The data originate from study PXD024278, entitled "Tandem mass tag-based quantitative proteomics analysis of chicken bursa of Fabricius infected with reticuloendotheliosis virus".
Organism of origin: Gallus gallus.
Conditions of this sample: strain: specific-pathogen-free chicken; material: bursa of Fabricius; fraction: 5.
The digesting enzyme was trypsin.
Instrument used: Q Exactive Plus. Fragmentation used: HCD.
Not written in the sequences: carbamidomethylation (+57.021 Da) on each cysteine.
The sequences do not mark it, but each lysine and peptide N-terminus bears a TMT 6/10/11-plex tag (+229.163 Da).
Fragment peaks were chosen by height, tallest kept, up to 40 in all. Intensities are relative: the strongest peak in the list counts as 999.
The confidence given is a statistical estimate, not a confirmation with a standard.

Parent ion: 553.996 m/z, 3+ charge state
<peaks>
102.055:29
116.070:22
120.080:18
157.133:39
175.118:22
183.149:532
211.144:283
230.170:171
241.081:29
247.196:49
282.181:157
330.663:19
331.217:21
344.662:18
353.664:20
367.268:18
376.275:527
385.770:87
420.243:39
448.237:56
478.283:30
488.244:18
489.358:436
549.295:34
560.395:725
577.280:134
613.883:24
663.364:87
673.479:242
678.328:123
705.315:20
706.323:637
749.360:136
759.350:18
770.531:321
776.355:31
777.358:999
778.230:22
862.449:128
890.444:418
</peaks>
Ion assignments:
m/z 376.275: y1 +K
m/z 489.358: y2 +L
m/z 560.395: y3 +A
m/z 673.479: y4 +L
m/z 770.531: y5 +P
m/z 385.770: y5(2+)
m/z 448.237: b1 +W[+31.9898]
m/z 577.280: b2 +E
m/z 706.323: b3 +E
m/z 777.358: b4 +A
m/z 890.444: b5 +I
m/z 759.350: b4-18
m/z 420.243: a1
m/z 678.328: a3
m/z 749.360: a4
m/z 862.449: a5
m/z 183.149: internal-IP-28
m/z 211.144: internal-IP
m/z 282.181: internal-AIP
m/z 102.055: imm(E)
m/z 230.170: cleaved tag
Top candidate: W[+31.9898]EEAIPLALK
Match probability: 90%
Alternatives: -
Formula: C72[13C]8H128N14[15N]2O21
Theoretical neutral mass: 1658.9649 Da
Intensity explained: 92%
Backbone bonds with an ion: 9 of 9
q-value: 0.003
Precursor neutral mass: 1658.966 Da